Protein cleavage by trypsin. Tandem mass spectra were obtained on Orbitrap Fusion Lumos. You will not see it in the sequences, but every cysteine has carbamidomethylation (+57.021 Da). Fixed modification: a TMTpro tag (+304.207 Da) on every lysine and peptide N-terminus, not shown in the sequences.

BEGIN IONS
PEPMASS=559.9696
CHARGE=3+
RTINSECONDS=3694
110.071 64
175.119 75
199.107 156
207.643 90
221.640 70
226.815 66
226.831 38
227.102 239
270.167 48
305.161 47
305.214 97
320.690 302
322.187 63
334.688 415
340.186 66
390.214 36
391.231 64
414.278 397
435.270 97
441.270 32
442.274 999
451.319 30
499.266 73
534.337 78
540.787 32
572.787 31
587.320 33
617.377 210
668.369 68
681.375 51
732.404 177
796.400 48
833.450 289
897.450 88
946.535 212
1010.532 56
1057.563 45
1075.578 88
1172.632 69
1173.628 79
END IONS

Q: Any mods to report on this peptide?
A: Modified: yes (oxidation on M7).

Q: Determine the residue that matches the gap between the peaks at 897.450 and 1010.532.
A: The step is 113.082; leucine or isoleucine (L/I) has residue mass 113.084 and matches it.

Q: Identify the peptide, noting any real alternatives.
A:
1. HPELTDM[+15.9949]VIFR (0.99)

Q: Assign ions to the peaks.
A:
442.274 b1
334.688 b3 2+
414.278 a1
833.450 y7-CH4SO
227.102 int PE
946.535 y8-CH4SO
617.377 y5-CH4SO
732.404 y6-CH4SO
199.107 int PE-CO
305.214 intact tag
435.270 y3
897.450 y7
1075.578 y9-CH4SO
1173.628 y10-CH4SO iso1
534.337 y4
175.119 y1
499.266 b6 2+
221.640 b1 2+
1172.632 y10-CH4SO
668.369 b3
340.186 int PEL
391.231 b4 2+
110.071 H immonium
322.187 y2
1010.532 y8
681.375 y5
796.400 y6
270.167 b2 2+
305.161 y2-NH3
572.787 b7 2+